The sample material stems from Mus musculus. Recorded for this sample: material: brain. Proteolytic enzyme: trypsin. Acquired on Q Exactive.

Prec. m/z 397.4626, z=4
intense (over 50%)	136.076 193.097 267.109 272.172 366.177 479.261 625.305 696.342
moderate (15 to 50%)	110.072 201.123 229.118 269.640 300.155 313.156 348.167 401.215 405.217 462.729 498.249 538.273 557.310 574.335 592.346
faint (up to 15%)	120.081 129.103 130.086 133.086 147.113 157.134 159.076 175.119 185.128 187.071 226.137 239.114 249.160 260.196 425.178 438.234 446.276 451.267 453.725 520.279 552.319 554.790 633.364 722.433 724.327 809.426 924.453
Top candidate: HEVILADIASHEPR
Conf.: very high
Formula: C69H111N21O22
Theoretical neutral mass: 1585.8213 Da
Share of listed intensity explained: 79%
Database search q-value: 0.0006
Organism: Mus musculus
Measured neutral mass: 1585.821 Da
Marked peaks: H immonium 110.072 | int. LA-CO 157.134 | int. AS 159.076 | y1 175.119 | int. LA 185.128 | int. AD 187.071 | int. EV-CO 201.123 | int. EV 229.118 | a2 239.114 | b2 267.109 | y4 2+ 269.640 | y2 272.172 | int. LAD 300.155 | y5 2+ 313.156 | b3-H2O 348.167 | b3 366.177 | y3 401.215 | y7 2+ 405.217 | int. ASHE 425.178 | a4 451.267 | y8-H2O 2+ 453.725 | y8 2+ 462.729 | b4 479.261 | y9 2+ 498.249 | y4 538.273 | y10 2+ 554.790 | b5-H2O 574.335 | b5 592.346 | y5 625.305 | y6 696.342 | y7 809.426 | y8 924.453